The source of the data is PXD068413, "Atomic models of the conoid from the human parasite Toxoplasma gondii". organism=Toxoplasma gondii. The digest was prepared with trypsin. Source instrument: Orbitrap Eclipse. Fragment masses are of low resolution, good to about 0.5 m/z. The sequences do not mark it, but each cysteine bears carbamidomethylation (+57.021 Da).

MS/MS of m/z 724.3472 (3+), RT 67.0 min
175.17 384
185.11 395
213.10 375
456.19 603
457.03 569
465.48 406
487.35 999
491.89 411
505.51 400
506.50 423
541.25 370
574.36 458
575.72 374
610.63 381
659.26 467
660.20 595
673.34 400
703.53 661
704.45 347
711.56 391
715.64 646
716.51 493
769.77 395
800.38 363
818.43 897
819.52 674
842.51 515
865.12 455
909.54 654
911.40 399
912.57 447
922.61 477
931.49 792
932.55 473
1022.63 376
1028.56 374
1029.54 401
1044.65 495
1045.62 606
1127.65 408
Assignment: CGQDGPVQSVVLLDESPNEK
Estimated confidence: 0.90
Formula: C90H147N25O35S; Theoretical neutral mass: 2170.0212 Da; Error: -0.7 ppm; Matched intensity: 33%; Cleavages seen: 8 of 19; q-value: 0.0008; Species: Toxoplasma gondii
Marked peaks: y4 = 487.35, y7 = 818.43, y8 = 931.49, y6 = 703.53, b8 = 842.51, y9 = 1044.65, y8 iso1 = 932.55, y5 = 574.36, b11 = 1127.65, b10 = 1028.56, y6 iso1 = 704.45